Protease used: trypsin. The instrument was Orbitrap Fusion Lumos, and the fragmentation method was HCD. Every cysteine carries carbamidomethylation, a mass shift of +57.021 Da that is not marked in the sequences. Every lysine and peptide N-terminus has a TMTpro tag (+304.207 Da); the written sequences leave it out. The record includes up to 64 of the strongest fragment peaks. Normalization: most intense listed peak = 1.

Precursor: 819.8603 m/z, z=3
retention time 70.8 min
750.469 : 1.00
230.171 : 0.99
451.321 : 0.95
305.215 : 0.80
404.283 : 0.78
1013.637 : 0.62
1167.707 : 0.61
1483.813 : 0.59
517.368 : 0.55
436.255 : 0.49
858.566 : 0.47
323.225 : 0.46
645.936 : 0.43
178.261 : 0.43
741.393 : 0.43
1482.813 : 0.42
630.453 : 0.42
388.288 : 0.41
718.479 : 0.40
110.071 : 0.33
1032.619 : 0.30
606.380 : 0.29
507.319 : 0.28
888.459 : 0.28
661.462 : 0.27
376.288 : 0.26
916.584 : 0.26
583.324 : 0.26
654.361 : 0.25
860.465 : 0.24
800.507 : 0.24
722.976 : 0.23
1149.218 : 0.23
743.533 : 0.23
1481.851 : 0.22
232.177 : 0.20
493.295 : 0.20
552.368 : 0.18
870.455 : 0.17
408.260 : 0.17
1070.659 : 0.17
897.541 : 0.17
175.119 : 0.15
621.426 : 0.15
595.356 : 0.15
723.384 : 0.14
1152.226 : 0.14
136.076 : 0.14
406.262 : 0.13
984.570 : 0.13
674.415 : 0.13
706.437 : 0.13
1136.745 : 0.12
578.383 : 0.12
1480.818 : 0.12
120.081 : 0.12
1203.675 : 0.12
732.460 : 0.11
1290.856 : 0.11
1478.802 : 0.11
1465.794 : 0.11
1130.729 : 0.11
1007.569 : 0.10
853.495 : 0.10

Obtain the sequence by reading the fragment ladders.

From precursor m/z 819.8603 and charge 3+, the neutral mass comes to 2456.559 Da.

y ladder, starting at 19.018 for water plus a proton, read from the C-terminus:
y1 451.321: +432.303 = K(+304.21)
y3 661.462: +210.141 = a gap, perhaps L/I + P
y4 718.479: +57.017 = G
y6 916.584: +198.105 = a gap, perhaps P + T
y7 1013.637: +97.053 = P
y8 1070.659: +57.022 = G
y9 1167.707: +97.048 = P
MH+ exceeds the last y ion by 1289.86, corresponding to an unresolved gap

The b ladder begins at 1.007 (a proton) and is read from the N-terminus:
b1 404.283: +403.276 = V with the terminal +304.21
b2 517.368: +113.085 = L/I
b3 630.453: +113.085 = L/I
b4 743.533: +113.080 = L/I
b5 858.566: +115.033 = D
b6 1290.856: +432.290 = K(+304.21)

Combined: VLLLDKPGP<gap 198.105>G<gap 210.141>K. These steps give only the mass of each gap. L stands for leucine or isoleucine, which have the same mass.

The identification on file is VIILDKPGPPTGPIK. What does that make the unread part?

198.105: PT, 198.100 by calculation
210.141: PI, 210.137 by calculation
Calculated mass 2456.555 Da; observed 2456.559 Da.

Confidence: 0.99
Annotated peaks: 305.22 tag ion; 376.29 a_1; 404.28 b_1; 451.32 y_1; 507.32 y_7^2; 517.37 b_2; 630.45 b_3; 645.94 b_6^2; 661.46 y_3; 718.48 y_4; 722.98 b_8^2; 743.53 b_4; 800.51 y_10^2; 858.57 b_5; 916.58 y_6; 1013.64 y_7; 1070.66 y_8; 1167.71 y_9; 1290.86 b_6
Probably co-isolated: MFASFPTTK [z=2] - 552.37 y_2; 583.32 b_2; 654.36 b_3; 741.39 b_4; 750.47 y_4; 888.46 b_5; 897.54 y_5; 984.57 y_6